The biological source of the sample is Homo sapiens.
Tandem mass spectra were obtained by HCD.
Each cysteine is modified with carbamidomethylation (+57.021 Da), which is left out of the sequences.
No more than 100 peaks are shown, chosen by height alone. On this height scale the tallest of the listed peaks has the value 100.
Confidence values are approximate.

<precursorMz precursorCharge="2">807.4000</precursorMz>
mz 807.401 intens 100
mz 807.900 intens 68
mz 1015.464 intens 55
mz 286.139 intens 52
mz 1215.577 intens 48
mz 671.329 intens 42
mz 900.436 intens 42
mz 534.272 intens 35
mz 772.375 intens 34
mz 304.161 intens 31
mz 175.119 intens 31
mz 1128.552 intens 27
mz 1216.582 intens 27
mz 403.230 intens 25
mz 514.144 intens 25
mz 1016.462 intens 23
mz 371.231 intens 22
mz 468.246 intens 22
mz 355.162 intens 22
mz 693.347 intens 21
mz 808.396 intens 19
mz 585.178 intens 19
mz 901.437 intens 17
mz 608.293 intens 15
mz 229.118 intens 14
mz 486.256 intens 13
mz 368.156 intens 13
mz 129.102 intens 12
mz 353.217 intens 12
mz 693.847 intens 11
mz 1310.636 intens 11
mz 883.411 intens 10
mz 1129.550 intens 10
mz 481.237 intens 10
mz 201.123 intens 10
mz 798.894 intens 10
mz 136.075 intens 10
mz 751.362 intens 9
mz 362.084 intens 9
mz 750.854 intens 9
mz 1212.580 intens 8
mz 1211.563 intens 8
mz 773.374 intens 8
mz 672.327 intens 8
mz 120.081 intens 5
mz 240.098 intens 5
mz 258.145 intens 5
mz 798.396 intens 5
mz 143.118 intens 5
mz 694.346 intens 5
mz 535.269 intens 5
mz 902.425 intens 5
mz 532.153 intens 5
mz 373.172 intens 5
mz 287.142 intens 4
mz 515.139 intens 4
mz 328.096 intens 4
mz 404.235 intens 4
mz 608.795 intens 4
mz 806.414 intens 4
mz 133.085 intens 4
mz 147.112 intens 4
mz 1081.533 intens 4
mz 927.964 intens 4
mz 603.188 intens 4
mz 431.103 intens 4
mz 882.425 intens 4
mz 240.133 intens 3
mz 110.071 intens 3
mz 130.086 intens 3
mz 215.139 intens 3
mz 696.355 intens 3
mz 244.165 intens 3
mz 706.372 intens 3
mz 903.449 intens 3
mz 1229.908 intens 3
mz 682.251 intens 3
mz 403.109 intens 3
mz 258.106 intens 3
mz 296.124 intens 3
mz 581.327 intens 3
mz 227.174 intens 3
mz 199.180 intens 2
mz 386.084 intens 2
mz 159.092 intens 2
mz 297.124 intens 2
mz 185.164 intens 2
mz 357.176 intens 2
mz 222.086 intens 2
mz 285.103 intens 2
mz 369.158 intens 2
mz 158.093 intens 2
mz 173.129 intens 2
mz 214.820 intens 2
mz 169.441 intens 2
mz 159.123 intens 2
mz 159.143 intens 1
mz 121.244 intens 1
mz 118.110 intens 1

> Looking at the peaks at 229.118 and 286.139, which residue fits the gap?
With a residue mass of 57.021, glycine (G) matches the gap of 57.021.

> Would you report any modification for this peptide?
Nope.

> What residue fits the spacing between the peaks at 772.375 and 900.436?
With a residue mass of 128.059, glutamine (Q) matches the gap of 128.061.

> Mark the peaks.
175.12 is y(1); 304.16 is y(2); 403.23 is y(3); 534.27 is y(4); 671.33 is y(5); 772.38 is y(6); 900.44 is y(7); 1015.46 is y(8); 1128.55 is y(9); 1215.58 is y(10); 608.29 is y(10)++; 693.35 is y(12)++; 750.85 is y(13)++; 229.12 is b(2); 286.14 is b(3); 486.26 is b(5); 1211.56 is b(11); 1310.64 is b(12); 158.09 is y(1)-NH3; 882.43 is y(7)-H2O; 883.41 is y(7)-NH3; 468.25 is b(5)-H2O; 581.33 is b(6)-H2O; 696.36 is b(7)-H2O; 201.12 is a(2); 258.15 is a(3); 798.40 is p-H2O++; 798.89 is p-NH3++; 807.40 is p++; 357.18 is int. LDQ; 371.23 is int. GLSL; 373.17 is int. DGLS; 110.07 is Imm-H; 287.14 is b(3) iso1; 404.24 is y(3) iso1; 608.80 is y(10)++ iso1; 672.33 is y(5) iso1; 693.85 is y(12)++ iso1; 694.35 is y(12)++ iso2; 751.36 is y(13)++ iso1; 773.37 is y(6) iso1; 807.90 is p++ iso1; 808.40 is p++ iso2; 901.44 is y(7) iso1; 1016.46 is y(8) iso1; 1129.55 is y(9) iso1; 1216.58 is y(10) iso1

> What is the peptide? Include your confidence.
IDGLSLDQTHMVER
Assignment confidence: 99%

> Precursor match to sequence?
Calc. m/z 807.4012, error -1.5 ppm.

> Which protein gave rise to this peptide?
Exostosin-2 (EXT2, Q93063), residues 660 to 673.